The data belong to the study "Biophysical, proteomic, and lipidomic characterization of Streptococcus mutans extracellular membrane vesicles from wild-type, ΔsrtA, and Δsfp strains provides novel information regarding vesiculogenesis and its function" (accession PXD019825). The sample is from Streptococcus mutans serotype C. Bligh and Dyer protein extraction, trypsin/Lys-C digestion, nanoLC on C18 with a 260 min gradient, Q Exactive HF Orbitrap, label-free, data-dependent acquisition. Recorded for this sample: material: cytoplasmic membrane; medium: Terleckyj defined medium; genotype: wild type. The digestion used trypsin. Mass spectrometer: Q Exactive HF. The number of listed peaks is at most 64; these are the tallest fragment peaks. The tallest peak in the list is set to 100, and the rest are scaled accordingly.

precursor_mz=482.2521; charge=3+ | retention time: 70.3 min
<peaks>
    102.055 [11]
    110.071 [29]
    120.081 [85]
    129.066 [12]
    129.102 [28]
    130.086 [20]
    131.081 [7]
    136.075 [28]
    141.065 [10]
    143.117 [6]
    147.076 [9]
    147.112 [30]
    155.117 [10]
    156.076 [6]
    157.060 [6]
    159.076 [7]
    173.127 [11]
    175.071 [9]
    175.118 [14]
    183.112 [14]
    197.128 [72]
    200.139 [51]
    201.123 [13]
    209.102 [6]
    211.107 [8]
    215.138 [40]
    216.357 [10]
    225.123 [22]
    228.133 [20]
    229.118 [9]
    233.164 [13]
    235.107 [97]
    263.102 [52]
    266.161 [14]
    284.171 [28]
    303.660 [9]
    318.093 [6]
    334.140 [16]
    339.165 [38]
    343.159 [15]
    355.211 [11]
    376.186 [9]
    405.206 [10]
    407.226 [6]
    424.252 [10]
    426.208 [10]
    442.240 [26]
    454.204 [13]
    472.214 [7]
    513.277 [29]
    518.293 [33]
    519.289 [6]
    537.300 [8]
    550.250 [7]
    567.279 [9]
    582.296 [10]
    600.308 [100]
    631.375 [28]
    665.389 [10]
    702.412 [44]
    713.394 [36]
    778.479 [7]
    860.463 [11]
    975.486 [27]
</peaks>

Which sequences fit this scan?
ELNIDFLSASAHK (0.99)

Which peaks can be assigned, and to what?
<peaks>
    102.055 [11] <a1>
    110.071 [29] <imm(H)>
    120.081 [85] <imm(F)>
    129.066 [12] <n/a>
    129.102 [28] <y1-H2O>
    130.086 [20] <y1-NH3>
    131.081 [7] <internal-SA-CO>
    136.075 [28] <n/a>
    141.065 [10] <internal-SA-H2O>
    143.117 [6] <n/a>
    147.076 [9] <n/a>
    147.112 [30] <y1>
    155.117 [10] <n/a>
    156.076 [6] <n/a>
    157.060 [6] <n/a>
    159.076 [7] <internal-SA>
    173.127 [11] <internal-LS-CO>
    175.071 [9] <n/a>
    175.118 [14] <n/a>
    183.112 [14] <internal-LS-H2O>
    197.128 [72] <n/a>
    200.139 [51] <internal-LN-CO>
    201.123 [13] <internal-LS>
    209.102 [6] <internal-AH>
    211.107 [8] <n/a>
    215.138 [40] <a2>
    216.357 [10] <n/a>
    225.123 [22] <b2-H2O>
    228.133 [20] <internal-LN>
    229.118 [9] <internal-ID>
    233.164 [13] <n/a>
    235.107 [97] <internal-DF-CO>
    263.102 [52] <internal-DF>
    266.161 [14] <y2-H2O>
    284.171 [28] <y2>
    303.660 [9] <n/a>
    318.093 [6] <n/a>
    334.140 [16] <n/a>
    339.165 [38] <b3-H2O>
    343.159 [15] <internal-NID>
    355.211 [11] <y3>
    376.186 [9] <internal-IDF>
    405.206 [10] <n/a>
    407.226 [6] <n/a>
    424.252 [10] <n/a>
    426.208 [10] <n/a>
    442.240 [26] <y4>
    454.204 [13] <n/a>
    472.214 [7] <n/a>
    513.277 [29] <y5>
    518.293 [33] <n/a>
    519.289 [6] <n/a>
    537.300 [8] <n/a>
    550.250 [7] <n/a>
    567.279 [9] <b5-H2O>
    582.296 [10] <y6-H2O>
    600.308 [100] <y6>
    631.375 [28] <n/a>
    665.389 [10] <n/a>
    702.412 [44] <n/a>
    713.394 [36] <y7>
    778.479 [7] <n/a>
    860.463 [11] <y8>
    975.486 [27] <y9>
</peaks>

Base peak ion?
Peak m/z 600.308 -> y6: the last 6 residues (SASAHK), charge 1+.

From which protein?
cysteine desulfurase (IGS65_002990, A0AAX1K4N9), residues 188 to 200.